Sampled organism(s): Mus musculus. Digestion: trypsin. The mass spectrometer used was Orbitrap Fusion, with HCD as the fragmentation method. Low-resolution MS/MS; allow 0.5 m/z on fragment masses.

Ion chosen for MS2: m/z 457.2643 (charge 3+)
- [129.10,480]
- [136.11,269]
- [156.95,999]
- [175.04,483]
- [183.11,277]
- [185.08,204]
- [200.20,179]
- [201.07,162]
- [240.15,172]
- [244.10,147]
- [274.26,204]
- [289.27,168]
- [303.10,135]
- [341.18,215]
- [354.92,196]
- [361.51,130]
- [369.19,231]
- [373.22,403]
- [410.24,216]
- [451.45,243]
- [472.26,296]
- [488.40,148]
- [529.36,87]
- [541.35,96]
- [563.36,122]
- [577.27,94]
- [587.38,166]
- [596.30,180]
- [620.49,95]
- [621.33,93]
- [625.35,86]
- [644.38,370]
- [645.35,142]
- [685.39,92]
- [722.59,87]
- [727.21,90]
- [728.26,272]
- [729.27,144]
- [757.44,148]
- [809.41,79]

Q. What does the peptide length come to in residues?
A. Residues: 12.

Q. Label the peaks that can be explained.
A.
y1 +R 175.04
y2 +V 274.26
y3 +V 373.22
y4 +V 472.26
y5 +D 587.38
y6 +G 644.38
y7 +L 757.44
y1-H2O 156.95
b5-NH3 596.30
b6-H2O++ 354.92
a2 200.20
prec-H2O+++ 451.45
y6 isotope 645.35

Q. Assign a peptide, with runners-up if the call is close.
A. QVQKELGDVVVR 99%

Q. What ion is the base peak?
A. The peak at m/z 156.95 is the ion y1-H2O, which here means the last residue (R), charge 1+ after loss of water.

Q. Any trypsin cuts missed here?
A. Missed after K4; count 1.

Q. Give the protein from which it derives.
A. Roundabout homolog 2 (Robo2, Q7TPD3), residues 633 to 644.

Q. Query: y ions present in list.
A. y1, y2, y3, y4, y5, y6 and y7.